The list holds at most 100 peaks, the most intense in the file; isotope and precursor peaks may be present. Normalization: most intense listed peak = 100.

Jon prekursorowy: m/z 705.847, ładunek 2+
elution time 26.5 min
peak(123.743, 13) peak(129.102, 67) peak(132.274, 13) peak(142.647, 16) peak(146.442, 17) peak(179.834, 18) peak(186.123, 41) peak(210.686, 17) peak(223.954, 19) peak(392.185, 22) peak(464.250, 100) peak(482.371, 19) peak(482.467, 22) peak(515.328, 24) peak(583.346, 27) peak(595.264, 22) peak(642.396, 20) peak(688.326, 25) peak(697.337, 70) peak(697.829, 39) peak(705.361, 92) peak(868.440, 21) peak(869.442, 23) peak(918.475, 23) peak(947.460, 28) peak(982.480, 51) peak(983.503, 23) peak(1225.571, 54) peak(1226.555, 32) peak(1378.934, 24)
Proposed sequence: GKNENTTTTPGYK 0.90
Modified residues: none
Matched intensity: 43%
Backbone bonds with an ion: 4 of 12
Taxon: Enterocloster hominis
Residues whose order the peaks leave open: G1-K2, N3-E4, P10-K13
Interpreted peaks: y4 = 464.250; p-NH3++ = 697.337; y1-H2O = 129.102; y11 = 1225.571; y9 = 982.480; b2 = 186.123; y8 isotope = 869.442; y8 = 868.440

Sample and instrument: Conditions of this sample: material: cell lysate; treatment: vehicle (DMSO); time: 4 h. Enzyme used for proteolysis: trypsin. Acquired on Orbitrap Fusion.